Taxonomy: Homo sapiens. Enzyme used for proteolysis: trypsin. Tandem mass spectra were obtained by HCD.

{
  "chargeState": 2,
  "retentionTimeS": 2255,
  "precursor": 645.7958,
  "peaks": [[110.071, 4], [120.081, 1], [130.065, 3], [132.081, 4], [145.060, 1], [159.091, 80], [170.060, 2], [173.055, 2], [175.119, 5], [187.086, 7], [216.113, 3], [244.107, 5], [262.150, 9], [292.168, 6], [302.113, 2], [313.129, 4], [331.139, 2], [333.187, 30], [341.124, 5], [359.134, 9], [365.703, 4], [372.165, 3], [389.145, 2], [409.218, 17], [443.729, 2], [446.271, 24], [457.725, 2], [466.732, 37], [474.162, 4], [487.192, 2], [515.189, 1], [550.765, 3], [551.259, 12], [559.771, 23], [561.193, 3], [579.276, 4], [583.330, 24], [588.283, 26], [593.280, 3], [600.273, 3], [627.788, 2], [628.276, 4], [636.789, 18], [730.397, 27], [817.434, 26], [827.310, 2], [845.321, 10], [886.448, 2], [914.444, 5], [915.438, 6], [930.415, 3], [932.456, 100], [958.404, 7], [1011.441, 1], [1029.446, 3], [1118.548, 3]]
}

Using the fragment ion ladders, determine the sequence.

The precursor is at m/z 645.7958, its charge is 2+, and its neutral mass is 1289.577 Da.

The y-ion series, read from the C-terminus, with a start of 19.018 (water plus a proton):
y1 175.119: +156.101 = R
y2 262.150: +87.031 = S
y3 333.187: +71.037 = A
y4 446.271: +113.084 = L/I
y5 583.330: +137.059 = H
y6 730.397: +147.067 = F
y7 817.434: +87.037 = S
y8 932.456: +115.022 = possibly D
Step from the final y ion to the whole peptide (MH+): 358.13 = unidentified residues

For the b series, read from the N-terminus and start from a proton (1.007):
b2 173.055: +172.048 = a gap consistent with D + G
b3 359.134: +186.079 = W
b4 474.162: +115.028 = possibly D
b5 561.193: +87.031 = S
b7 845.321: +284.128 = a gap consistent with F + H
b8 958.404: +113.083 = L/I
b9 1029.446: +71.042 = A
What remains between the final b ion and the whole peptide (MH+, less water)? 243.13 = a gap consistent with D + K, or R + S

Putting the steps together: (172.048 Da)W(115.028 Da)SFHLASR. This is not a full sequence. Leu and Ile weigh the same, so both are written L.

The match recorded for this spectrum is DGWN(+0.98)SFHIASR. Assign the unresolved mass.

Gap 172.048 -> DG (172.048)
Gap 115.028 -> N(+0.98) (115.027)
The whole peptide comes to 1289.579 Da, against 1289.577 measured.

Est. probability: 99%
Interpreted peaks: 175.12 (y1), 262.15 (y2), 333.19 (y3), 446.27 (y4), 583.33 (y5), 292.17 (y5^2+), 730.40 (y6), 365.70 (y6^2+), 817.43 (y7), 409.22 (y7^2+), 932.46 (y8), 466.73 (y8^2+), 559.77 (y9^2+), 588.28 (y10^2+), 173.06 (b2), 359.13 (b3), 474.16 (b4), 561.19 (b5), 845.32 (b7), 958.40 (b8), 1029.45 (b9), 914.44 (y8-H2O), 915.44 (y8-NH3), 457.73 (y8-H2O^2+), 550.77 (y9-H2O^2+), 551.26 (y9-NH3^2+), 579.28 (y10-H2O^2+), 341.12 (b3-H2O), 827.31 (b7-H2O), 145.06 (a2), 331.14 (a3), 636.79 (precursor-H2O^2+), 216.11 (int GW-CO), 244.11 (int GW), 302.11 (int WN(+0.98)), 372.17 (int SFH), 389.15 (int WN(+0.98)S), 487.19 (int N(+0.98)SFH), 110.07 (Imm-H), 120.08 (Imm-F), 159.09 (Imm-W)